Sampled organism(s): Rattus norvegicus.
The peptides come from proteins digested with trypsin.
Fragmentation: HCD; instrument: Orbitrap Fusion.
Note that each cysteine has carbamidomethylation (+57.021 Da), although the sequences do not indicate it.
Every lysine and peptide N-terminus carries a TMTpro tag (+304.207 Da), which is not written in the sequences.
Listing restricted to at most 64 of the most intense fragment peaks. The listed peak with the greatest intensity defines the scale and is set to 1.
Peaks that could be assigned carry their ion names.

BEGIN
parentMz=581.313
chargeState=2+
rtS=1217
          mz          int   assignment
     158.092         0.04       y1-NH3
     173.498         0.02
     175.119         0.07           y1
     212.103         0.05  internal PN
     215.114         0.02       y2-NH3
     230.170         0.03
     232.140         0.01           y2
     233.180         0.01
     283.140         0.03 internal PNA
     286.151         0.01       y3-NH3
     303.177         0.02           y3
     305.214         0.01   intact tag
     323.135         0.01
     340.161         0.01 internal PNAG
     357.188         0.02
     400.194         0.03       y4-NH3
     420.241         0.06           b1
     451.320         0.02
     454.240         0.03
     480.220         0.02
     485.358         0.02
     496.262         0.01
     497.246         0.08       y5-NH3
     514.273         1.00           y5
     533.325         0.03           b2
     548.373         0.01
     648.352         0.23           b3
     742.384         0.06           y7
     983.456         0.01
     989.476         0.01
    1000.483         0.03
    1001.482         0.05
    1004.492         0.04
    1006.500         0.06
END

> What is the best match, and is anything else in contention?
- DLDPNAGR 99%

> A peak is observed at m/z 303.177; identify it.
The signal at m/z 303.177 corresponds to y3, namely the last 3 residues (AGR), charge 1+.

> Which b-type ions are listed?
b1, b2 and b3.

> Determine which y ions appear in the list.
y1, y2, y3, y5 and y7.

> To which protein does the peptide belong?
Protein unc-119 homolog A (Unc119, Q62885), residues 120 to 127.